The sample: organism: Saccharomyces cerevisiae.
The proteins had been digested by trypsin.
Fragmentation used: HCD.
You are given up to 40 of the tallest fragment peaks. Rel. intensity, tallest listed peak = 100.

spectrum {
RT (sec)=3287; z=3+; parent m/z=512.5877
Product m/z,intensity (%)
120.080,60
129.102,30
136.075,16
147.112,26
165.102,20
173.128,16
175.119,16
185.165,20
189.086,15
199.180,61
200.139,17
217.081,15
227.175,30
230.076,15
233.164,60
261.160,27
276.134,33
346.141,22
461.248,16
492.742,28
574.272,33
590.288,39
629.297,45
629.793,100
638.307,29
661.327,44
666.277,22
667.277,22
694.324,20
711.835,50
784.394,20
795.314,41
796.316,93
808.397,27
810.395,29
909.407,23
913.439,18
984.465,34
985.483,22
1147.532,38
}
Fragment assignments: 120.080 F immonium, 129.102 y1-H2O, 136.075 Y immonium, 147.112 y1, 233.164 a2, 261.160 b2, 276.134 FQ internal, 492.742 y8(2+), 574.272 y9(2+), 629.297 y10-H2O(2+), 629.793 y10-NH3(2+), 638.307 y10(2+), 711.835 y11(2+), 784.394 y6, 913.439 y7, 984.465 y8, 1147.532 y9
Sequences that fit:
#1 IFQYAEEEHNKK, probability 99%
Molecular formula: C69H102N18O22
Calculated monoisotopic mass: 1534.7416 Da
Mass error: -0.2 ppm
Measured neutral mass: 1534.741 Da
Order not fixed by the main ion series: E7-K11